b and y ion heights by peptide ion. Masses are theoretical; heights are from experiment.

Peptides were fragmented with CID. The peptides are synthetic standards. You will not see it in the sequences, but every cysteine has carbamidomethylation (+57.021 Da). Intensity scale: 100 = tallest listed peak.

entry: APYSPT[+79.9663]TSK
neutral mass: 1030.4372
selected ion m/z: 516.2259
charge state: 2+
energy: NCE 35
n	m/z	RelativeIntensity %	assignment
1	169.097	16	b2
2	234.145	3	y2
3	307.133	2	y5++
4	332.160	19	b3
5	335.193	8	y3
6	419.193	24	b4
7	432.181	60	y7++
8	480.707	100	y8++
9	613.259	42	y5
10	697.259	1	b6
11	700.291	38	y6
12	863.355	45	y7
13	960.407	2	y8

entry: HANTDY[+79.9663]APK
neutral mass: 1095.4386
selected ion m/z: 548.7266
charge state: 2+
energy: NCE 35
n	m/z	RelativeIntensity %	assignment
1	209.103	5	b2
2	244.166	3	y2
3	315.203	3	y3
4	323.146	2	b3
5	391.629	2	b6++
6	424.194	1	b4
7	475.674	2	b8++
8	480.197	1	y8++
9	539.221	100	b5
10	558.232	7	y4
11	673.259	2	y5
12	774.307	4	y6
13	782.250	2	b6
14	853.288	10	b7
15	888.350	13	y7
16	950.340	2	b8
17	959.387	5	y8

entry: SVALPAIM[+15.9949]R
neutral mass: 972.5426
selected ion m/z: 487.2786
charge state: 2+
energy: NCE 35
n	m/z	RelativeIntensity %	assignment
1	187.108	11	b2
2	258.145	28	b3
3	302.168	13	y5++
4	322.154	1	y2
5	358.710	4	y6++
6	371.229	41	b4
7	394.228	18	y7++
8	435.238	1	y3
9	603.328	100	y5
10	716.412	9	y6
11	787.449	26	y7

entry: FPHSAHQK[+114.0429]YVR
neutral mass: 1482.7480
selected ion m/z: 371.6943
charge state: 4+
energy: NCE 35
n	m/z	RelativeIntensity %	assignment
1	175.119	3	y1
2	191.597	2	b3++
3	235.113	3	b4++
4	245.128	16	b2
5	270.632	1	b5++
6	274.187	6	y2
7	315.507	1	y6+++
8	339.161	33	b6++
9	349.842	6	b8+++
10	382.187	3	b3
11	403.191	2	b7++
12	404.227	10	y5++
13	413.883	53	y9+++
14	437.251	8	y3
15	446.234	100	y10+++
16	469.219	1	b4
17	472.757	3	y6++
18	508.275	2	y7++
19	551.791	8	y8++

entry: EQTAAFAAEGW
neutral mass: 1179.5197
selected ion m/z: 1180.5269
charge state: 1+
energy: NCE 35
n	m/z	RelativeIntensity %	assignment
1	391.161	2	y3
2	462.198	7	y4
3	501.230	4	b5
4	533.235	11	y5
5	648.299	14	b6
6	680.304	26	y6
7	719.336	31	b7
8	751.341	15	y7
9	790.373	41	b8
10	822.378	7	y8
11	919.416	100	b9
12	923.426	11	y9
13	976.437	70	b10

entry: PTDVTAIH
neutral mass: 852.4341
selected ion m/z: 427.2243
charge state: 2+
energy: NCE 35
n	m/z	RelativeIntensity %	assignment
1	156.077	41	y1
2	199.108	32	b2
3	269.161	6	y2
4	270.661	3	y5++
5	314.135	23	b3
6	328.174	9	y6++
7	340.198	8	y3
8	378.698	15	y7++
9	413.203	23	b4
10	441.246	27	y4
11	514.251	2	b5
12	540.314	21	y5
13	585.288	22	b6
14	655.341	100	y6
15	698.372	17	b7
16	756.389	44	y7

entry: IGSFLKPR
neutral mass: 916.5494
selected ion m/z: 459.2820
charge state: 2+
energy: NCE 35
n	m/z	RelativeIntensity %	assignment
1	171.113	5	b2
2	175.119	5	y1
3	257.179	3	y4++
4	258.145	6	b3
5	272.172	28	y2
6	330.713	20	y5++
7	374.229	72	y6++
8	400.267	41	y3
9	402.740	100	y7++
10	405.213	13	b4
11	513.351	44	y4
12	518.297	7	b5
13	646.392	3	b6
14	660.419	16	y5
15	743.445	1	b7
16	747.451	13	y6
17	804.473	14	y7